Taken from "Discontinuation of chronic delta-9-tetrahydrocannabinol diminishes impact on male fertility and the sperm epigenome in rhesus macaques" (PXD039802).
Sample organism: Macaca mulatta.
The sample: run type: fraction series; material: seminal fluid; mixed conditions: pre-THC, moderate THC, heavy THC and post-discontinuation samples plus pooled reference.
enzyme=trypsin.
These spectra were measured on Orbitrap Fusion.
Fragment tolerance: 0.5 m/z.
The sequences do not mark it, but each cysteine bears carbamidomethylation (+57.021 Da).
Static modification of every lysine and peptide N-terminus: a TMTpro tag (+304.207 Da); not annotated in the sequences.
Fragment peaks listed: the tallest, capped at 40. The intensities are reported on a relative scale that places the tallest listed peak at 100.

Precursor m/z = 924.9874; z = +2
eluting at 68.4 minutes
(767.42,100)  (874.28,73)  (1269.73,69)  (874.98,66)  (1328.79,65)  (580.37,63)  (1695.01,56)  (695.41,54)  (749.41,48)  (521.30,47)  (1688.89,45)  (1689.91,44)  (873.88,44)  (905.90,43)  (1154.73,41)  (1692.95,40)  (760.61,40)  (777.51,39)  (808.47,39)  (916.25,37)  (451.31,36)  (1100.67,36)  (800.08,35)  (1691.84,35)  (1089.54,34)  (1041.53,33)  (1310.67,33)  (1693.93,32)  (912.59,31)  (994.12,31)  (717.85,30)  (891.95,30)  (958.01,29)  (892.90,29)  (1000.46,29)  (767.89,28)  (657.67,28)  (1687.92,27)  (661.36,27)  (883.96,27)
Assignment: TDVEYEIDEK
Reliability: 99%
Modified residues: only the fixed ones; Intensity explained: 36%; Cleavages seen: 7 of 9; Source protein: Alkaline phosphatase (ALPL, A0A1D5R5B1); Taxon: Macaca mulatta; Measured neutral mass: 1847.960 Da
Peaks accounted for:
y1 451.31
b2 521.30
y2 580.37
y3 695.41
b4 749.41
y4 808.47
b5 912.59
parent-H2O 2+ 916.25
b6 1041.53
y6 1100.67
b7 1154.73
b8 1269.73
y8 1328.79